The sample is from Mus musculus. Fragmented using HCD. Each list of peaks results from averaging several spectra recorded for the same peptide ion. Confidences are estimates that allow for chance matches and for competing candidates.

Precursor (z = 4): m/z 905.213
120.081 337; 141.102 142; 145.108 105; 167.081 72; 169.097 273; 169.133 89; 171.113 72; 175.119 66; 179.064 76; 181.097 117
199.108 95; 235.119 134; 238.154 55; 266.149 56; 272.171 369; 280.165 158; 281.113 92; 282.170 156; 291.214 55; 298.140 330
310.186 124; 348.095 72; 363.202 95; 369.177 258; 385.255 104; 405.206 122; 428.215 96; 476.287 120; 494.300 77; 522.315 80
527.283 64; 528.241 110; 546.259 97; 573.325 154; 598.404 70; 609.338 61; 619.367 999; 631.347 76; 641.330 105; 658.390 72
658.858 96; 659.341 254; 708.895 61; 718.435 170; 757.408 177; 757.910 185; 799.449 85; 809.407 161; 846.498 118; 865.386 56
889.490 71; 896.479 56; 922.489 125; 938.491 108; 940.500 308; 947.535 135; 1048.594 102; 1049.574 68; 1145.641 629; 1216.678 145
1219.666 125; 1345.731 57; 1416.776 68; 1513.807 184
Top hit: (itraq4)-HPPSYTLPLS(ph)PVLS(ph)PTLPAEAPTTQVPHLPR, 60%; or (itraq4)-HPPS(ph)YTLPLSPVLS(ph)PTLPAEAPTTQVPHLPR, 15%; or (itraq4)-HPPSYT(ph)LPLSPVLS(ph)PTLPAEAPTTQVPHLPR, 10%; or (itraq4)-HPPSYTLPLS(ph)PVLSPT(ph)LPAEAPTTQVPHLPR, 5%
From protein: mRNA-decapping enzyme 1A (Dcp1a, Q91YD3); Position in protein: 326-356; Taxon: Mus musculus
Peak identities, assuming the first: 141.102: internal-PA-CO | 145.108: whole tag | 169.097: internal-PA | 171.113: internal-PT-CO | 175.119: y1+ | 181.097: internal-PT-H2O | 199.108: internal-PT | 235.119: internal-PH | 272.171: y2+ | 282.170: b1+ | 298.140: internal-PAE | 310.186: y5++ | 369.177: internal-PAEA | 385.255: y3+ | 405.206: b6-H2O++ | 428.215: internal-PTTQ | 476.287: b3+ | 522.315: y4+ | 527.283: internal-PTTQV | 546.259: internal-PPSYT | 573.325: y10++ | 619.367: y5+ | 658.858: b11-H3PO4++ | 659.341: internal-PPSYTL | 708.895: y13++ | 718.435: y6+ | 809.407: b6-H2O+ | 846.498: y7+ | 922.489: b7-H2O+ | 940.500: b7+ | 947.535: y8+ | 1048.594: y9+ | 1145.641: y10+ | 1216.678: y11+ | 1219.666: b10-H3PO4+ | 1345.731: y12+ | 1416.776: y13+